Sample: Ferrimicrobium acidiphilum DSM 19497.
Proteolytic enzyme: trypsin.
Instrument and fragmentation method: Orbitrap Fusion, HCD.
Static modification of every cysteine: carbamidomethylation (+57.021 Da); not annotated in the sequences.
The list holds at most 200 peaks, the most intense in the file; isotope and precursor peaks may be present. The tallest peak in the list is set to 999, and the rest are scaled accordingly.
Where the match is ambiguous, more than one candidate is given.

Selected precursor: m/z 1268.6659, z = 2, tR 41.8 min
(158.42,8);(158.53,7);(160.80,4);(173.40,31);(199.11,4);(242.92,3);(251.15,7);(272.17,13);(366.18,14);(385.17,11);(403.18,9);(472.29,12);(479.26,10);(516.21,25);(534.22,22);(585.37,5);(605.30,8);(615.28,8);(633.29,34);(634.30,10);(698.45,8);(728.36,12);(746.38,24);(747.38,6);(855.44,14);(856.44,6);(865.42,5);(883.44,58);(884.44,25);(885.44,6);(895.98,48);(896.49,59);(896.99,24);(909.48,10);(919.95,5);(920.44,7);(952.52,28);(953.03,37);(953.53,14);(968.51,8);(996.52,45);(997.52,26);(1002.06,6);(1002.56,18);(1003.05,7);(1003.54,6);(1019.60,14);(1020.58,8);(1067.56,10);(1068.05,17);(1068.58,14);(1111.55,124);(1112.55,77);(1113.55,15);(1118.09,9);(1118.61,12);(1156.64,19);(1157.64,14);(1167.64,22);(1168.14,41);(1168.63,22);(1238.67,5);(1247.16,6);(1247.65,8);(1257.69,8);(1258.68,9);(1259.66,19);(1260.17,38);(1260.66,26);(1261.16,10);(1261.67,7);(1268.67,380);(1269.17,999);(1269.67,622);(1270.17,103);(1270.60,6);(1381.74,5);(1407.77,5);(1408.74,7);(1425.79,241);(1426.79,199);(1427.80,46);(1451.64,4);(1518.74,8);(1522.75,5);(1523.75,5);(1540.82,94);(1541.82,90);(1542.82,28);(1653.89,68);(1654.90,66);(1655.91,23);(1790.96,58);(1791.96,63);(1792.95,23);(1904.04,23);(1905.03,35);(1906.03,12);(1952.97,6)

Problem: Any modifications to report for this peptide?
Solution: Negative.

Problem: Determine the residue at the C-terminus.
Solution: Arginine, i.e. R.

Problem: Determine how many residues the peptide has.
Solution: A total of 23 residues.

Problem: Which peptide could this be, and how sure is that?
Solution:
#1 SDVTMVLHLDPATHSAYLLSLPR: very strong

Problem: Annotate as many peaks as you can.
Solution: precursor++ isotope (1269.17), precursor++ 2nd isotope (1269.67), precursor++ (1268.67), y13 (1425.79), y13 isotope (1426.79), b10 (1111.55), precursor++ 3rd isotope (1270.17), y14 (1540.82), y14 isotope (1541.82), b10 isotope (1112.55), y15 (1653.89), y15 isotope (1654.90), y16 isotope (1791.96), y16++ isotope (896.49), y16 (1790.96), b8 (883.44), y16++ (895.98), y13 2nd isotope (1427.80), b9 (996.52), y21++ isotope (1168.14), precursor-NH3++ (1260.17), y17++ isotope (953.03), b6 (633.29), y17++ (952.52), y14 2nd isotope (1542.82), precursor-NH3++ isotope (1260.66), b9 isotope (997.52), b5-H2O (516.21), b8 isotope (884.44), b7 (746.38), y16++ 2nd isotope (896.99), y17 (1904.04), y16 2nd isotope (1792.95), y15 2nd isotope (1655.91), y21++ 2nd isotope (1168.63), b5 (534.22), y21++ (1167.64), y10 (1156.64), precursor-H2O++ (1259.66), y9-NH3 (1002.56), b10 2nd isotope (1113.55), y10 isotope (1157.64), a8 (855.44), y17++ 2nd isotope (953.53), y9 (1019.60), int. HLD (366.18), y2 (272.17), y4 (472.29), b7-H2O (728.36), b4-H2O (385.17), int. LHLD (479.26), precursor-NH3++ 2nd isotope (1261.16), b6 isotope (634.30), b4 (403.18), y20++ (1118.09), y11 isotope (1258.68), y6 (698.45), b6-H2O (615.28), y11 (1257.69), y13-NH3 (1408.74), int. LH (251.15), precursor-NH3++ 3rd isotope (1261.67), b17++ isotope (920.44), y18++ (1002.06), a8 isotope (856.44), b7 isotope (747.38), b8 2nd isotope (885.44), y13-H2O (1407.77), b8-H2O (865.42), b17++ (919.95), y5 (585.37)

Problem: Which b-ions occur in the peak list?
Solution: b4, b5, b6, b7, b8, b9, b10 and b17.

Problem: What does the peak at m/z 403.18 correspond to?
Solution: You are looking at b4 at m/z 403.18, which corresponds to the first 4 residues (SDVT), charge 1+.

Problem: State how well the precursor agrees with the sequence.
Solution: Calculation gives m/z 1268.6650, hence an error of +0.7 ppm.

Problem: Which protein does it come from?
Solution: Putative transcriptional regulator YvhJ (yvhJ, A0A0D8FXJ1), residues 106 to 128.